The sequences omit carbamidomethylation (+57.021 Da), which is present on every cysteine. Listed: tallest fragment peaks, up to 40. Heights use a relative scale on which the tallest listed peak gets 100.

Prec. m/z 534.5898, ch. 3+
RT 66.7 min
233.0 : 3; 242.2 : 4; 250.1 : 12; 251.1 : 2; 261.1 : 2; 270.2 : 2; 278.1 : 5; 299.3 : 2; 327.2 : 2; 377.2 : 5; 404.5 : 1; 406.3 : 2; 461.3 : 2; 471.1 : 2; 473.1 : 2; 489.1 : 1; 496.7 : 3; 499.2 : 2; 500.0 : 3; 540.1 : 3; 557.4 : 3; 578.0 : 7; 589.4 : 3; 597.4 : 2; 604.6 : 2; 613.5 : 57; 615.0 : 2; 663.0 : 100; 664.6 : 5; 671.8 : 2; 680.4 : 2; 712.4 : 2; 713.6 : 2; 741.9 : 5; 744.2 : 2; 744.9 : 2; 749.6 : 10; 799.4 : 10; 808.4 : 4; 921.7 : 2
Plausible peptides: {"NYVADVEVDGRHVE": "99%"}
Modified residues: none | Chemical formula: C68H104N20O25 | Calculated mass: 1600.7481 Da | Precursor error: -0.4 ppm | Share of listed intensity explained: 69% | Bond coverage: 6 of 13 | Protein: GTP-binding protein rho1 (rho1, Q09914) | Residues: 42-55 | Taxon: Schizosaccharomyces pombe | Observed mass: 1600.748 Da | Residues the ladder does not order: N1-Y2, D5-V8, R11-E14
Interpreted peaks:
233.0 : 3 ?; 242.2 : 4 ?; 250.1 : 12 a2; 251.1 : 2 ?; 261.1 : 2 b2-NH3; 270.2 : 2 ?; 278.1 : 5 b2; 299.3 : 2 ?; 327.2 : 2 ?; 377.2 : 5 b3; 404.5 : 1 ?; 406.3 : 2 ?; 461.3 : 2 ?; 471.1 : 2 ?; 473.1 : 2 ?; 489.1 : 1 ?; 496.7 : 3 ?; 499.2 : 2 ?; 500.0 : 3 ?; 540.1 : 3 y4; 557.4 : 3 ?; 578.0 : 7 y10++; 589.4 : 3 ?; 597.4 : 2 y5; 604.6 : 2 ?; 613.5 : 57 y11++; 615.0 : 2 ?; 663.0 : 100 y12++; 664.6 : 5 ?; 671.8 : 2 ?; 680.4 : 2 ?; 712.4 : 2 y6; 713.6 : 2 ?; 741.9 : 5 ?; 744.2 : 2 ?; 744.9 : 2 ?; 749.6 : 10 ?; 799.4 : 10 ?; 808.4 : 4 ?; 921.7 : 2 ?

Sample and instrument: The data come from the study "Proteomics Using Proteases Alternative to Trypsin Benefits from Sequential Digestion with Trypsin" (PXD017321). Derived from Schizosaccharomyces pombe OY26. Sample details: strain: oy26; material: whole cell lysate; extract: in-gel digest with GluC. The proteins had been digested by Glu-C. MS2 spectra: CID, acquired on LTQ Orbitrap Elite. Expect fragment mass errors of up to 0.5 m/z.